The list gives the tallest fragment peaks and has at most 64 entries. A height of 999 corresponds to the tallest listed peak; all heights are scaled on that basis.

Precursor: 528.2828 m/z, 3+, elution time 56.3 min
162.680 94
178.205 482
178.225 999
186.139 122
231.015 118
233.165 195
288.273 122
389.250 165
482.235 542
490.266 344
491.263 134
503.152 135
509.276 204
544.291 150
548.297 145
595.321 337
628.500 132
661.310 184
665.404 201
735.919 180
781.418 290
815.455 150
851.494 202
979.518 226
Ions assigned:
- y4, 482.235
- y9^2, 490.266
- y5, 595.321
- y7, 781.418
- y9, 979.518
Match: (pyro)-QK(gg)IHPTSVISGYR
Estimated probability: 0.90
Mods: cyclisation to pyroglutamate on the N-terminus and a diglycine remnant of ubiquitin on K2
Calculated monoisotopic mass: 1581.8263 Da
Error: +0.1 ppm
Matched intensity: 30%
Bond coverage: 4 of 12
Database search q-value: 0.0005
From protein: T-complex protein 1 subunit alpha (TCP1, P17987)
Residues: 110-122
Protein's organism: Homo sapiens
Measured neutral mass: 1581.827 Da
Order not fixed by the main ion series: Q1-H4, P5-T6, S7-V8, S10-R13

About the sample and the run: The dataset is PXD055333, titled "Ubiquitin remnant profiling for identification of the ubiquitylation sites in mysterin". The sample comes from Homo sapiens. The sample: strain: HEK293T; material: cells; extract: K-ε-GG ubiquitin remnant peptide enrichment. The proteins underwent trypsin digestion. Instrument: Orbitrap Fusion Lumos, HCD.